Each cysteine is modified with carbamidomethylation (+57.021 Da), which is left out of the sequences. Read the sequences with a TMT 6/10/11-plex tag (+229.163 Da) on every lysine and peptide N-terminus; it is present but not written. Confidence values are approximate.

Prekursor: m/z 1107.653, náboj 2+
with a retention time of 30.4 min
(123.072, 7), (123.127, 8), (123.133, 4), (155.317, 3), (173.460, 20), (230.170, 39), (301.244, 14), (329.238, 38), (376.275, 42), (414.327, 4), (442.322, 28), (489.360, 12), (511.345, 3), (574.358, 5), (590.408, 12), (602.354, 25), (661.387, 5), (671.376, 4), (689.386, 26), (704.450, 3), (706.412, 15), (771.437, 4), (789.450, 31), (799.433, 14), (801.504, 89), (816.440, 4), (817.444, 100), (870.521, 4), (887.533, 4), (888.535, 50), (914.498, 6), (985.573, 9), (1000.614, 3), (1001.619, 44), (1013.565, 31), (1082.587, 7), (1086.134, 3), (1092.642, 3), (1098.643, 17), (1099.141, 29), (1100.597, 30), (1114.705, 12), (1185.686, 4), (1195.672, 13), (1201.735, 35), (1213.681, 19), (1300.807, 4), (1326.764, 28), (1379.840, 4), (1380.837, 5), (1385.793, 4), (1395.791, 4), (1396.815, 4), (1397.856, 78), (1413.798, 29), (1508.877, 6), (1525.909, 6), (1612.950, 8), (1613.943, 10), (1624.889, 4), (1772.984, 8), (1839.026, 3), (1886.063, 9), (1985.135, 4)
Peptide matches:
#1 VLCSQPVSILSPNTLK (firm, 99%)
Modified residues: only the fixed ones; Molecular formula: C93[13C]8H174N22[15N]2O28S; Theoretical neutral mass: 2213.2859 Da; Matched intensity: 92%; Bonds covered: 15 of 15; Taxon: Homo sapiens; Neutral mass: 2213.291 Da
Fragment assignments: y1 = 376.275, y2 = 489.360, y3 = 590.408, y4 = 704.450, y5 = 801.504, y6 = 888.535, y7 = 1001.619, y8 = 1114.705, y9 = 1201.735, y10 = 1300.807, y11 = 1397.856, y12 = 1525.909, y13 = 1612.950, y14 = 1772.984, y15 = 1886.063, b1 = 329.238, b2 = 442.322, b3 = 602.354, b4 = 689.386, b5 = 817.444, b6 = 914.498, b7 = 1013.565, b8 = 1100.597, b9 = 1213.681, b10 = 1326.764, b11 = 1413.798, b13 = 1624.889, b15 = 1839.026, y6-H2O = 870.521, y11-H2O = 1379.840, y11-NH3 = 1380.837, y12-NH3 = 1508.877, b4-H2O = 671.376, b5-H2O = 799.433, b8-H2O = 1082.587, b9-H2O = 1195.672, b11-H2O = 1395.791, a1 = 301.244, a2 = 414.327, a3 = 574.358, a4 = 661.387, a5 = 789.450, a7 = 985.573, a9 = 1185.686, precursor-H2O^2 = 1098.643, precursor-NH3^2 = 1099.141, cleaved tag = 230.170, y13 13C = 1613.943

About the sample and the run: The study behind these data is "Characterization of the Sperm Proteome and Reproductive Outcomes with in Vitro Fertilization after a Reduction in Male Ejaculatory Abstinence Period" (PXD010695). Taxon: Homo sapiens. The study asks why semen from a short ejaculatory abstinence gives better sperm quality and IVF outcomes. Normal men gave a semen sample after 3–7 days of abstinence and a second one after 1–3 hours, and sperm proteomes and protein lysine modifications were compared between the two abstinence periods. The sample: material: sperm from semen; clinical group: normal. The digestion used trypsin. Precursors were fragmented using HCD; instrument: Orbitrap Fusion.